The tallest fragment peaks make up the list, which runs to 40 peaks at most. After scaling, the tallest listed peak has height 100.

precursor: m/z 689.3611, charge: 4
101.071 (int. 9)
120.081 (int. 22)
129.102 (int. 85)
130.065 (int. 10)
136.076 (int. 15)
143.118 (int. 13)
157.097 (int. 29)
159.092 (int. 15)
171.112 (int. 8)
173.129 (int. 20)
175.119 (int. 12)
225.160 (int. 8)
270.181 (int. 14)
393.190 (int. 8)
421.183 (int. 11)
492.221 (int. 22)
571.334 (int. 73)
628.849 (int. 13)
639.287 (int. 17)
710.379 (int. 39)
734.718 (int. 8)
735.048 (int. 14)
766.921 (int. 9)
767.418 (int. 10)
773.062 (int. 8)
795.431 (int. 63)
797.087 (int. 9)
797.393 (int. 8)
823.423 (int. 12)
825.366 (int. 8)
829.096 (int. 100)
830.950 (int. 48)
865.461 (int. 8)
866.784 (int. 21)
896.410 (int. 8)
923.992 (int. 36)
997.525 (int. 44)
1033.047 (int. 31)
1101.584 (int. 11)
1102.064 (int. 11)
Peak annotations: 175.119 -> y1 +R, 571.334 -> y9²⁺, 628.849 -> y10²⁺ +D, 710.379 -> y11²⁺ +Y, 766.921 -> y12²⁺ +L, 795.431 -> y13²⁺ +G, 830.950 -> y14²⁺ +A, 923.992 -> y15²⁺ +W, 997.525 -> y16²⁺ +F, 1033.047 -> y17²⁺ +A, 734.718 -> y18³⁺ +H, 773.062 -> y19³⁺ +D, 829.096 -> y21³⁺ +PA, 866.784 -> y22³⁺ +L, 157.097 -> b2 +GV, 270.181 -> b3 +L, 129.102 -> a2, 143.118 -> int. GL-CO, 171.112 -> int. GL, 421.183 -> int. PADH, 492.221 -> int. PADHA, 639.287 -> int. PADHAF, 101.071 -> imm Q, 120.081 -> imm F, 136.076 -> imm Y, 159.092 -> imm W, 735.048 -> y18³⁺ isotope, 767.418 -> y12²⁺ isotope
Putative IDs:
1) GVLPADHAFWAGLYDQRGWVNILR (prob. 99%)
Modified residues: none
Elemental formula: C129H188N36O32
Protein's organism: Akkermansia muciniphila

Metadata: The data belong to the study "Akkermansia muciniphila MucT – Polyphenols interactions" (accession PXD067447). Organism: Akkermansia muciniphila ATCC BAA-835. Sample details: strain: MucT (ATCC BAA-835); material: cells; medium: basal medium; treatment: vehicle control; time: 12 h. The sample was digested using trypsin. Mass spectrometer: Orbitrap Exploris 480. Fragmentation method: HCD.